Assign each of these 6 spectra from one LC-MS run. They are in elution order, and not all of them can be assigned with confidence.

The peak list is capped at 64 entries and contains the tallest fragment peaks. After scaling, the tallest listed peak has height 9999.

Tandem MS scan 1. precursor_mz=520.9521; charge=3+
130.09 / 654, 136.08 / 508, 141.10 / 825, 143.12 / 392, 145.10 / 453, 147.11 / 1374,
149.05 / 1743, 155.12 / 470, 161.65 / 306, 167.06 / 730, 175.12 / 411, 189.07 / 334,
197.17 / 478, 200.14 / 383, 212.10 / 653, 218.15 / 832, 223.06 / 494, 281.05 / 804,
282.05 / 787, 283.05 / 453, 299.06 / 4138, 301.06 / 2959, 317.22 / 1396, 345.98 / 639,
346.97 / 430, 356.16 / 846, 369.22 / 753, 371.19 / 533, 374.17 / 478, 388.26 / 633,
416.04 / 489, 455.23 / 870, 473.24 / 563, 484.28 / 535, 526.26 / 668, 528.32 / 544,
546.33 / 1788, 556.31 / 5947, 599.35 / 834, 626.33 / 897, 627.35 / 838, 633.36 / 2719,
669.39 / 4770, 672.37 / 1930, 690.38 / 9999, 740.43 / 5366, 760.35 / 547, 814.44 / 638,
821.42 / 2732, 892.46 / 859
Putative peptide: (+57.02)-KAEIGIAMGSGTAVAK (0.70)
Peaks accounted for: 147.11: y1 +K; 218.15: y2 +A; 317.22: y3 +V; 388.26: y4 +A; 546.33: y6 +GT; 633.36: y7 +S; 690.38: y8 +G; 821.42: y9 +M; 892.46: y10 +A; 556.31: b5; 669.39: b6 +I; 740.43: b7 +A; 130.09: y1-NH3; 200.14: y2-H2O; 528.32: y6-H2O; 672.37: y8-H2O; 189.07: internal MG; 371.19: internal AEIG

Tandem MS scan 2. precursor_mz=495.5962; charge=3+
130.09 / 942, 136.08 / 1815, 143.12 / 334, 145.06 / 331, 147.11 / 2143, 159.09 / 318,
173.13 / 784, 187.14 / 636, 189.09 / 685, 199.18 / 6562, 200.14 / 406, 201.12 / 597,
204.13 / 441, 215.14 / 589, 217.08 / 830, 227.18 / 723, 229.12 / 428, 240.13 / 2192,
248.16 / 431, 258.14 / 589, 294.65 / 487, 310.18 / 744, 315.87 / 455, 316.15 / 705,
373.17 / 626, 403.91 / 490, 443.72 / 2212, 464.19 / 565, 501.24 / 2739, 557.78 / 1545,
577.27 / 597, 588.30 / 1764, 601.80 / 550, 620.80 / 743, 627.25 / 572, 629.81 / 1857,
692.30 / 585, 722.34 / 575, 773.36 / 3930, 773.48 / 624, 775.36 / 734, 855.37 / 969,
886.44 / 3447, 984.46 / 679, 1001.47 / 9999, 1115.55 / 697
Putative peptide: LLGSIDID(-18.01)HTQYK (0.60); LLGSIDIDHT(-18.01)QYK (0.30)
Peaks accounted for (top candidate): 147.11: y1 +K; 310.18: y2 +Y; 773.36: y6; 886.44: y7 +I; 443.72: y7++; 1001.47: y8 +D; 501.24: y8++; 557.78: y9++ +I; 629.81: y11++ +GS; 227.18: b2 +LL; 130.09: y1-NH3; 620.80: y11-H2O++; 199.18: a2; 145.06: internal GS; 173.13: internal SI-CO; 201.12: internal SI; 229.12: internal ID; 240.13: internal LGS-H2O; 258.14: internal LGS; 316.15: internal SID; 373.17: internal GSID; 464.19: internal D(-18.01)HTQ; 136.08: imm Y

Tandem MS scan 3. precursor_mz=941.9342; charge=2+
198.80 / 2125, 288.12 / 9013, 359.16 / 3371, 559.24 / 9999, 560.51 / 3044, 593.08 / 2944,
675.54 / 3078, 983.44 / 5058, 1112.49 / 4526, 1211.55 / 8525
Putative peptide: (+57.02)-TEAAEIVEGEDSAYSVR (0.30); TE(+57.02)AAEIVEGEDSAYSVR (0.10)
Peaks accounted for (top candidate): 983.44: y9; 1112.49: y10 +E; 1211.55: y11 +V; 288.12: b2 +(+57.02)-TE; 359.16: b3 +A; 559.24: b5 +AE

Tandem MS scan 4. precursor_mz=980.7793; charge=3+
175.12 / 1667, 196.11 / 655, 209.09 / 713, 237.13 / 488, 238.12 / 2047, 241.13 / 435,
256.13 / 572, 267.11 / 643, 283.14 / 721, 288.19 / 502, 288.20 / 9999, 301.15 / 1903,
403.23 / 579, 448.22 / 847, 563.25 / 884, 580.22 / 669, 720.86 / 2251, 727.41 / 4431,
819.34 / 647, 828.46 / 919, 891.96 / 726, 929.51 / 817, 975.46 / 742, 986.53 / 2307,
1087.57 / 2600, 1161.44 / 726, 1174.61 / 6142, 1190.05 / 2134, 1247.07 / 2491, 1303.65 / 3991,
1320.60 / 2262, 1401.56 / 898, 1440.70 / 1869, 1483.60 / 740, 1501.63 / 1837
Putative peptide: (+57.02)-DKFDSC(+57.02)SFDLEVHESTGTTPNIDIR (0.70)
Peaks accounted for: 175.12: y1 +R; 288.20: y2 +I; 403.23: y3 +D; 727.41: y6 +PNI; 828.46: y7 +T; 929.51: y8 +T; 986.53: y9 +G; 1087.57: y10 +T; 1174.61: y11 +S; 1303.65: y12 +E; 1440.70: y13 +H; 720.86: y13++; 1247.07: y22++; 1320.60: y23++ +F; 301.15: b2 +(+57.02)-DK; 448.22: b3 +F; 563.25: b4 +D; 580.22: b9++; 1401.56: b11 +LE; 819.34: b13++ +VH; 283.14: b2-H2O; 1483.60: b12-NH3; 237.13: internal VH; 267.11: internal HE

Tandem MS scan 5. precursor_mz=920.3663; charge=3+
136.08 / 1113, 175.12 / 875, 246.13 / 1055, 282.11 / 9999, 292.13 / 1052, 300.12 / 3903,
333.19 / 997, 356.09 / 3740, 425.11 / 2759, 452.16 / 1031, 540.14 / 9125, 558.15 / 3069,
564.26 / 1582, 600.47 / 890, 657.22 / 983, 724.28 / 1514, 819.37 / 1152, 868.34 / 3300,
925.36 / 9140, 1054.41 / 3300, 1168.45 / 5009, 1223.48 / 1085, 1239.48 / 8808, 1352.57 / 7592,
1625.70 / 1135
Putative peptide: C(+39.99)DPSDVGEYQC(+57.02)IIANEGGSC(+57.02)AC(+57.02)SAR (0.70)
Peaks accounted for: 175.12: y1 +R; 333.19: y3 +SA; 564.26: y5 +AC(+57.02); 724.28: y6 +C(+57.02); 868.34: y8 +GS; 925.36: y9 +G; 1054.41: y10 +E; 1168.45: y11 +N; 1239.48: y12 +A; 1352.57: y13 +I; 1625.70: y15 +C(+57.02)I; 356.09: b3 +C(+39.99)DP; 558.15: b5 +SD; 657.22: b6 +V; 425.11: b4-H2O; 540.14: b5-H2O; 282.11: internal DPS-H2O; 292.13: internal YQ; 300.12: internal DPS; 452.16: internal YQC(+57.02); 136.08: imm Y

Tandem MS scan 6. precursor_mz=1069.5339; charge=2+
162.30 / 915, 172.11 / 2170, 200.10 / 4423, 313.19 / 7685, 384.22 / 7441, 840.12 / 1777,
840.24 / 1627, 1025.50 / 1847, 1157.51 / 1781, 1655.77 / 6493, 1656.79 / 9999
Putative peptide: (+57.02)-AAIAVPSAPYDITC(+57.02)LESFR (0.40)
Peaks accounted for: 1025.50: y8; 1655.77: y14; 200.10: b2 +(+57.02)-AA; 313.19: b3 +I; 384.22: b4 +A; 172.11: a2; 1656.79: y14 M+1

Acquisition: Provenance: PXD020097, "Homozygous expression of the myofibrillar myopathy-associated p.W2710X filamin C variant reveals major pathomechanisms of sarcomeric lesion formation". Organism(s): Mus musculus. Sample conditions: material: soleus muscle fiber sarcoplasm, laser-microdissected; extract: tryptic digest. Peptides were produced with trypsin as the protease. Mass spectrometer: Q Exactive.